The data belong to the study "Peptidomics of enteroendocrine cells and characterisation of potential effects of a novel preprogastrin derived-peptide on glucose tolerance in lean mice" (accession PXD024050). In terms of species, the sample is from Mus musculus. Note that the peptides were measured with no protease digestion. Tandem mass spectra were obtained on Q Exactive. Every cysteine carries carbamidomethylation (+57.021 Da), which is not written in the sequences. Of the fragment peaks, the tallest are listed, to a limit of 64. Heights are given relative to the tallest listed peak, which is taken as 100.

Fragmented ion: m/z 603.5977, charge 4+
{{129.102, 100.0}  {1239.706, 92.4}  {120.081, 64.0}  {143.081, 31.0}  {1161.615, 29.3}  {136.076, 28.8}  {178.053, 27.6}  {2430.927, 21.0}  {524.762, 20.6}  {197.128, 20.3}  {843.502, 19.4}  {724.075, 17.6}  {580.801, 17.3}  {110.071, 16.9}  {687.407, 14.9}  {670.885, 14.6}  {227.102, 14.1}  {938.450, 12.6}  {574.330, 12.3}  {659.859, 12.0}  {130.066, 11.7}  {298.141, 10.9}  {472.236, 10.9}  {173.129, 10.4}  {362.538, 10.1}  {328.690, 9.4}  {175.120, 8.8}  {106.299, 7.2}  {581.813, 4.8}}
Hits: {"AAVPGKTFVSITPAEVGVLVGKDR": "highly likely, 90%"}
Formula: C109H183N29O32; Error: +1.4 ppm; Protein match: Profilin-1 (Pfn1, P62962); Measured neutral mass: 2410.362 Da; Order not fixed by the main ion series: P4-T12, P13-A14, E15-V16, G17-V18, V20-D23
Fragment matches: 120.08 F immonium; 143.08 b2; 175.12 y1; 197.13 int(VP); 298.14 int(PAE); 574.33 y5; 670.89 b14++; 687.41 y6; 724.08 y21+++; 843.50 y8; 1239.71 y12